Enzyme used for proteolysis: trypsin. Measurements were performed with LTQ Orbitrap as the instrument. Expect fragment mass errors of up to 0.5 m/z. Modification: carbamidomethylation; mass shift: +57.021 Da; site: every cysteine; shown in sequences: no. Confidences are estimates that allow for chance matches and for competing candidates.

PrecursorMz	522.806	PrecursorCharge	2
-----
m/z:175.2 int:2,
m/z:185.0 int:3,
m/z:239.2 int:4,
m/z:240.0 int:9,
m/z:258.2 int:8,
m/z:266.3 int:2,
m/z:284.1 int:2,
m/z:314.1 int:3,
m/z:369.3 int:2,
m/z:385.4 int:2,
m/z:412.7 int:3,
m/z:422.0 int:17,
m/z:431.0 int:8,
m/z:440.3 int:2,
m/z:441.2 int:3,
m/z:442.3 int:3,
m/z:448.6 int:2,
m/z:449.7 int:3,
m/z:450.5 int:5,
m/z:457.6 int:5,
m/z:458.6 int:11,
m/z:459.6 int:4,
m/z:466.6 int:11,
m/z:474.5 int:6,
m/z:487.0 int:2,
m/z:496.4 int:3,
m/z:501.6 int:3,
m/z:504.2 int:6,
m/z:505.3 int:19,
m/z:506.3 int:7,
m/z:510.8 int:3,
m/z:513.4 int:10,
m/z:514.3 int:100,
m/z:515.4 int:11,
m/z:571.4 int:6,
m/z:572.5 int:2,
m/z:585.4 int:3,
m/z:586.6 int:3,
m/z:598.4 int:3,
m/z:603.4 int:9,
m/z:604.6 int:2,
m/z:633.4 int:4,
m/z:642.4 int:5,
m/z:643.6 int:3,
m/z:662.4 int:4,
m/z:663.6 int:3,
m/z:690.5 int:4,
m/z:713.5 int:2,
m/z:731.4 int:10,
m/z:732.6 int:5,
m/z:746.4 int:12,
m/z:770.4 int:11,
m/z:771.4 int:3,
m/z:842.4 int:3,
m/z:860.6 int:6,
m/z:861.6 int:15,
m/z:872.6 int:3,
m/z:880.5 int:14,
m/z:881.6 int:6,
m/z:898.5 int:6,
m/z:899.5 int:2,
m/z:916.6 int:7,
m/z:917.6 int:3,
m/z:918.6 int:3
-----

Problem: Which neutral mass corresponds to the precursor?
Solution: Neutral mass: 1043.597 Da; formula: (m/z − 1.00728) × 2.

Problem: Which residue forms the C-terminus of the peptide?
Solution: K, lysine.

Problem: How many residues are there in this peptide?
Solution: Residues: 9.

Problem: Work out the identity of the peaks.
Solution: {"y2-NH3": 258.2, "y7-H2O^2": 422.0, "y7^2": 431.0, "b4": 442.3, "y8^2": 466.6, "parent-H2O^2": 514.3, "b5": 571.4, "b5 M+1": 572.5, "y5-H2O": 585.4, "y5": 603.4, "y5 M+1": 604.6, "b6": 642.4, "y6-H2O": 713.5, "y6": 731.4, "y6 M+1": 732.6, "b7": 770.4, "b7 M+1": 771.4, "b8-H2O": 880.5, "b8": 898.5, "b8 M+1": 899.5}

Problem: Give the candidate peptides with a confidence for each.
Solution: LAEKEAKQK [99%]

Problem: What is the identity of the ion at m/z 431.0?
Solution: The ion y7^2 accounts for m/z 431.0: the last 7 residues (EKEAKQK), charge 2+.

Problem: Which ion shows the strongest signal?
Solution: m/z 514.3 is parent-H2O^2: the whole peptide after loss of water.

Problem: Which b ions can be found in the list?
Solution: b4, b5, b6, b7 and b8.

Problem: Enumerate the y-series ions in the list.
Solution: y5, y6, y7 and y8.